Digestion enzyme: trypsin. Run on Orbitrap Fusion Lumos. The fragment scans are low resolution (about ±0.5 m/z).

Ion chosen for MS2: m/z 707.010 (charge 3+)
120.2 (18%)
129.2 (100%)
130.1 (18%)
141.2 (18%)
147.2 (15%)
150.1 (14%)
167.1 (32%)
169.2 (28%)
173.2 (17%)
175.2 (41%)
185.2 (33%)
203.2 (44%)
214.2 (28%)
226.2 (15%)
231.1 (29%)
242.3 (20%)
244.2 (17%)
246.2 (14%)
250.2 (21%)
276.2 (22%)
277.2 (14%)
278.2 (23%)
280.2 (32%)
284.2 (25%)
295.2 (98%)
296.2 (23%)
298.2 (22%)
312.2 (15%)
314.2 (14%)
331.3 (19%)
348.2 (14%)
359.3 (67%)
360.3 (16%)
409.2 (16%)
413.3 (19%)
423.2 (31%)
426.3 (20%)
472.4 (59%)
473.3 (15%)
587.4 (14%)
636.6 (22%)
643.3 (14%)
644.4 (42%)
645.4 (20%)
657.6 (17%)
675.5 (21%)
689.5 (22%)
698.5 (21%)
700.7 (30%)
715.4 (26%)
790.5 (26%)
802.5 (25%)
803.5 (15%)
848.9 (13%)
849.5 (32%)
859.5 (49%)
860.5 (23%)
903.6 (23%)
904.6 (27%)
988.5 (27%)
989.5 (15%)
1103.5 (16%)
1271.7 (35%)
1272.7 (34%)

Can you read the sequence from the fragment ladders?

From precursor m/z 707.010 and charge 3+, the neutral mass comes to 2118.008 Da.

y ladder from the C-terminus, baseline water + proton = 19.018:
y1 175.2: +156.2 = R
y2 246.2: +71.0 = A
y3 359.3: +113.1 = L/I
y4 472.4: +113.1 = L/I
y5 587.4: +115.0 = D
y6 644.4: +57.0 = G
y7 715.4: +71.0 = A
y8 802.5: +87.1 = S
y9 859.5: +57.0 = G
y10 988.5: +129.0 = E
y11 1103.5: +115.0 = D
y13 1271.7: +168.2 = possibly A + P (order not shown)
Remaining mass between the last y ion and MH+: 847.3 = a gap, left open

b ions, from the N-terminus, starting at a proton (1.007):
b2 295.2: +294.2 = possibly F + F, or F + M(+15.99), or M + Y, or M(+15.99) + M(+15.99) (order not shown)
b3 423.2: +128.0 = K/Q

The complement of y 1271.7 lies 425.1 from b 423.2: a gap, left open

So far the sequence reads [294.2](K/Q)[425.1][168.2]DEGSAGDLLAR, with masses in place of the unread parts. Mass does not tell L from I, so L stands for either.

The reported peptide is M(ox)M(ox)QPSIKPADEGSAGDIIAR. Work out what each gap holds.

294.2: M(ox)M(ox), 294.071 by calculation
425.1: PSIK, 425.264 by calculation
168.2: PA, 168.090 by calculation
The peptide's calculated mass is 2118.009 Da.

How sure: confident
Peak assignments: 295.2: b2, 359.3: y3, 472.4: y4, 859.5: y9, 644.4: y6, 175.2: y1, 1271.7: y13, 1272.7: y13 isotope, 423.2: b3, 700.7: y14++, 988.5: y10, 715.4: y7, 802.5: y8, 860.5: y9 isotope, 636.6: y13++, 698.5: y7-NH3, 645.4: y6 isotope, 120.2: a1, 1103.5: y11, 360.3: y3 isotope, 989.5: y10 isotope, 803.5: y8 isotope, 246.2: y2, 587.4: y5, 848.9: y17++